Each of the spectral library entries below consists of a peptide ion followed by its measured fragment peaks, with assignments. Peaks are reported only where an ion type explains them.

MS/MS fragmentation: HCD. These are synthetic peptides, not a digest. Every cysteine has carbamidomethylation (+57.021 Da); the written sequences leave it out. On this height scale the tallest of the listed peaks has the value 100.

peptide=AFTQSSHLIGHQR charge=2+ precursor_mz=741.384
101.071 5 imm. Q
120.081 13 imm. F
175.119 24 y(1)
191.118 44 a(2)
219.112 39 b(2)
230.113 12 int. TQ
302.150 15 b(3)-H2O
303.176 22 y(2)
320.160 11 b(3)
440.233 13 y(3)
497.258 100 y(4)
517.777 15 y(9)^2
572.805 13 y(10)-H2O^2
573.295 16 y(10)-NH3^2
581.811 17 y(10)^2
610.341 74 y(5)
623.323 12 y(11)-H2O^2
623.825 16 y(11)-NH3^2
632.331 92 y(11)^2
705.868 15 y(12)^2
723.430 50 y(6)
732.373 44 parent-H2O^2
732.880 48 parent-NH3^2
759.345 14 b(7)
844.429 16 a(8)
860.481 51 y(7)
872.415 36 b(8)
947.518 49 y(8)
985.511 22 b(9)
1017.526 11 y(9)-NH3
1034.548 88 y(9)
1042.546 10 b(10)
1145.573 10 y(10)-NH3
1162.616 29 y(10)
1263.651 20 y(11)
Confidence in the match: very strong, 99%